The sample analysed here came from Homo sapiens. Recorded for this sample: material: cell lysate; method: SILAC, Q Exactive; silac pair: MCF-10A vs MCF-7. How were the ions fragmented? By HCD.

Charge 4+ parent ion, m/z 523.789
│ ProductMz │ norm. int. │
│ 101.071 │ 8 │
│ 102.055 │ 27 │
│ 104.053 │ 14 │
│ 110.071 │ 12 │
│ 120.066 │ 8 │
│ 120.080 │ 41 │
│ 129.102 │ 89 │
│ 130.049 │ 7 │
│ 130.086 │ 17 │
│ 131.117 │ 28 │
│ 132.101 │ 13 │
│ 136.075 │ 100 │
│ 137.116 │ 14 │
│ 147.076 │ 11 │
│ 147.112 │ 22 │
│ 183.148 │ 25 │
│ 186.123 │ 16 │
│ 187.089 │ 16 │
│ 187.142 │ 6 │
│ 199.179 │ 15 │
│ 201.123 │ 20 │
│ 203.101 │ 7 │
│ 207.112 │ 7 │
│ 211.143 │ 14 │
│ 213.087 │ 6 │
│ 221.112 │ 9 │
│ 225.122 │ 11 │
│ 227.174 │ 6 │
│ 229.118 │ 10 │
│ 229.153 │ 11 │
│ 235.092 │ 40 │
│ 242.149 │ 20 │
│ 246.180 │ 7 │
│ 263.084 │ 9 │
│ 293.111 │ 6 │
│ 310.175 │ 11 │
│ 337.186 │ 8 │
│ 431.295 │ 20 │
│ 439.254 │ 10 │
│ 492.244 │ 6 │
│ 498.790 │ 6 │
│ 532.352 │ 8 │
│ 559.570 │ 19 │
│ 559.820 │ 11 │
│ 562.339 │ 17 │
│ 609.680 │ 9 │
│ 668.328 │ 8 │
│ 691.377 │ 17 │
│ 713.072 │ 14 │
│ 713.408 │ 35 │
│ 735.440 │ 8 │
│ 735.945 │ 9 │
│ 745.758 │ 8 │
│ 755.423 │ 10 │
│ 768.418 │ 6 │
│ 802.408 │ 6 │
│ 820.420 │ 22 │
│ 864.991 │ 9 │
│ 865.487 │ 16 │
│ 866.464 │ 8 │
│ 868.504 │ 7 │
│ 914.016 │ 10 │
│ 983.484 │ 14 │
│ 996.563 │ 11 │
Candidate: LQSTKPIIDLYEEMGKVK
Probability: 99%
Runners-up: -
Mods: none
Theoretical neutral mass: 2091.1286 Da
Matched intensity: 46%
Bond coverage: 9 of 17
Organism: Homo sapiens
Observed mass: 2091.127 Da
Order not fixed by the main ion series: L1-Q2, S3-D9, G15-K16
Fragment ions: imm(Q) 101.071 | imm(E) 102.055 | imm(M) 104.053 | y1-H2O 129.102 | y1-NH3 130.086 | imm(Y) 136.075 | y1 147.112 | b2-NH3 225.122 | y2-NH3 229.153 | b2 242.149 | y2 246.180 | y6-H2O++ 337.186 | y4 431.295 | int. PIID 439.254 | y8++ 492.244 | b9++ 498.790 | y5 562.339 | y6 691.377 | y7-H2O 802.408 | y7 820.420 | y8 983.484 | b9 996.563